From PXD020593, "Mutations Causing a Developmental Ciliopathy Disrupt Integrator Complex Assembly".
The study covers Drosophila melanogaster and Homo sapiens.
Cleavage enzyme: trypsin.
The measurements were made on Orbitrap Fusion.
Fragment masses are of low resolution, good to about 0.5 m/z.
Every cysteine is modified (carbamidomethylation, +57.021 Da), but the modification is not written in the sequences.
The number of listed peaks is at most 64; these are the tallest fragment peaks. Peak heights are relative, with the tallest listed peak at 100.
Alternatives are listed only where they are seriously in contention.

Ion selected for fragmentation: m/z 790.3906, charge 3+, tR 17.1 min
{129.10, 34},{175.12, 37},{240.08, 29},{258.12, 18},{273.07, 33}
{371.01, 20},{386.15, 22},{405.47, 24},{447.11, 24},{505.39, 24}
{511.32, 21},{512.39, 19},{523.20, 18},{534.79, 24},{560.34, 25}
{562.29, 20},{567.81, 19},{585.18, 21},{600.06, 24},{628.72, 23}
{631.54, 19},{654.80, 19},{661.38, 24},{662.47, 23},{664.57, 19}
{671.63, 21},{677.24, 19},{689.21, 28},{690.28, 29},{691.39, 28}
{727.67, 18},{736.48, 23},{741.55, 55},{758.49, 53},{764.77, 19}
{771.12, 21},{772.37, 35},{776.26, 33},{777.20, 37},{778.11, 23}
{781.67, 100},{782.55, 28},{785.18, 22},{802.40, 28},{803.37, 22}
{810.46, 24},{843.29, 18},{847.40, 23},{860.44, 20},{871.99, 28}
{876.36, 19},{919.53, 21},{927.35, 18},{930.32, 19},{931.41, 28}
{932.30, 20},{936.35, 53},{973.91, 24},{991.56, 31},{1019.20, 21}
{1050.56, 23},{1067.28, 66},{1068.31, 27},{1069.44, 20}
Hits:
- EQIQQSEANLSAQHTALMNQK (45%)
- another sequence or form (55%)
Identified fragments: 936.35 = y_17(2+), 129.10 = y_1-18, 240.08 = b_2-18, 871.99 = y_16(2+), 671.63 = y_12(2+), 562.29 = b_10-18(2+) or y_10-18(2+), 258.12 = b_2, 843.29 = b_7